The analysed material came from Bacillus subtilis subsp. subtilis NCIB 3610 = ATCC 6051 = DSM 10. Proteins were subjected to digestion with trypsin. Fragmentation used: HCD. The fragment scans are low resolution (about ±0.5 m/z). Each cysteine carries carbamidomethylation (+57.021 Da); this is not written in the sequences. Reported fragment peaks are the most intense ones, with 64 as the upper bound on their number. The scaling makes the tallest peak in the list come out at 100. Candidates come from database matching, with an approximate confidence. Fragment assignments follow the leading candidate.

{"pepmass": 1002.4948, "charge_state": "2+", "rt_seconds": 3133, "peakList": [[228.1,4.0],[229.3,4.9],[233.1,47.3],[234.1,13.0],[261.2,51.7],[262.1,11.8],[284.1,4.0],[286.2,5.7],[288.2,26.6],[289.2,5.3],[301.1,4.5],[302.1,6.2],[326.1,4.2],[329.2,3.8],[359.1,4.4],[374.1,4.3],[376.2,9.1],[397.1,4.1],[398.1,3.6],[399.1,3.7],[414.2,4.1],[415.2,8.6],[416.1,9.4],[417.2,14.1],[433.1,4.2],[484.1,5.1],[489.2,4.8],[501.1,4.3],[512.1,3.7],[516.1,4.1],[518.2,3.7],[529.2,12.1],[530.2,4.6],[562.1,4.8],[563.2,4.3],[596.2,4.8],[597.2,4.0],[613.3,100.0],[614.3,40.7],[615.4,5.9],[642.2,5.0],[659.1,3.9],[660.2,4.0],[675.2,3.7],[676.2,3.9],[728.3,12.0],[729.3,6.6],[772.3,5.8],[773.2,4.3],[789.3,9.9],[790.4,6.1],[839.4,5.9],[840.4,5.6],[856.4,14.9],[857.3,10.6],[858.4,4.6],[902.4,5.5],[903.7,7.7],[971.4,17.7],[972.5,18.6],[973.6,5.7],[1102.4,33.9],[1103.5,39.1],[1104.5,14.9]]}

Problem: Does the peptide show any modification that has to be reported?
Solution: No, none.

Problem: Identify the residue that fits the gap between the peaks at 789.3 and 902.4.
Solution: It works out to 113.1, which fits leucine or isoleucine (L/I) (residue mass 113.1).

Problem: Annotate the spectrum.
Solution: {"288.2": "y2 +LR", "417.2": "y3 +E", "516.1": "y4 +V", "613.3": "y5 +P", "728.3": "y6 +D", "856.4": "y7 +Q", "971.4": "y8 +D", "1102.4": "y9 +M", "261.2": "b2 +IF", "374.1": "b3 +I", "489.2": "b4 +D", "789.3": "b7 +GEN", "902.4": "b8 +I", "399.1": "y3-H2O", "839.4": "y7-NH3", "529.2": "b5-NH3", "772.3": "b7-NH3", "233.1": "a2", "518.2": "a5", "530.2": "b5-NH3 isotope", "614.3": "y5 isotope", "729.3": "y6 isotope", "790.4": "b7 isotope", "857.3": "y7 isotope"}

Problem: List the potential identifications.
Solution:
1. IFIDGENIMDQDPVELR (confidence 99%)

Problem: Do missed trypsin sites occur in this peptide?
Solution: The peptide contains none.

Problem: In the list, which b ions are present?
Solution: b2, b3, b4, b7 and b8.

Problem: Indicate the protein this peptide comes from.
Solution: Choline transport ATP-binding protein OpuBA (opuBA, Q45460), residues 59 to 75.